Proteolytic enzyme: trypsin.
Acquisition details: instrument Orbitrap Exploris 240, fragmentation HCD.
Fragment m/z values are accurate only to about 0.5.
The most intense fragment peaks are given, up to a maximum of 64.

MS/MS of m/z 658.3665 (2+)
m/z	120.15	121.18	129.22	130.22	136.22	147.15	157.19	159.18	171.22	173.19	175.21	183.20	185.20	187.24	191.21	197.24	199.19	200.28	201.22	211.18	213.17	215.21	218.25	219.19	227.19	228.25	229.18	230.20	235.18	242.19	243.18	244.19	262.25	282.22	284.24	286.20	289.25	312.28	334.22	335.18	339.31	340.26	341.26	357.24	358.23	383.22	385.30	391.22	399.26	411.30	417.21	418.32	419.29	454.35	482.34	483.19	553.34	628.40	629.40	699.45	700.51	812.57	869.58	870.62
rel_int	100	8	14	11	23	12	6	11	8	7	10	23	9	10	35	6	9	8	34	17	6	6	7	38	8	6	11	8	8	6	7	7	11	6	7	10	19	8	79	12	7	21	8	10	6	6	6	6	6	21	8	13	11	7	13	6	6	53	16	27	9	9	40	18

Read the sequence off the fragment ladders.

In neutral form, the 2+ precursor at m/z 658.3665 has a mass of 1314.718 Da.

y ladder as read from the C-terminus, with water plus a proton (19.018) as the base:
y1 147.15: +128.13 = K/Q
y2 218.25: +71.10 = A
y3 289.25: +71.00 = A
y4 418.32: +129.07 = E
y6 628.40: +210.08 = a gap (could be L/I + P, in either order)
y7 699.45: +71.05 = A
y8 812.57: +113.12 = L/I
y9 869.58: +57.01 = G
Subtracting the last y ion from MH+: 446.15 = an unread stretch

b-ion series, N-terminus onward, starting at 1.007 (a proton):
b2 219.19: +218.18 = a gap (could be A + F, or A + M(+15.99), or C + D, or M + S, in either order)
b3 334.22: +115.03 = D

From b 334.22, y 869.58 and the neutral mass: 112.93 = L/I

These singly charged ions give only part of the sequence: [218.18]DLGLA[210.08]EAA(K/Q). Each L may be isoleucine.

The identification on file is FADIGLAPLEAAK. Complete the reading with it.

- FA: calculated 218.106, observed 218.18
- PL: calculated 210.137, observed 210.08
Calculated mass 1314.718 Da; observed 1314.718 Da.

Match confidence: 0.99
Peak identities: 334.22 b3, 628.40 y6, 869.58 y9, 219.19 b2, 191.21 a2, 201.22 b2-H2O or y2-NH3, 699.45 y7, 289.25 y3, 870.62 y9 iso1, 629.40 y6 iso1, 129.22 y1-H2O, 418.32 y4, 147.15 y1, 700.51 y7 iso1, 812.57 y8, 218.25 y2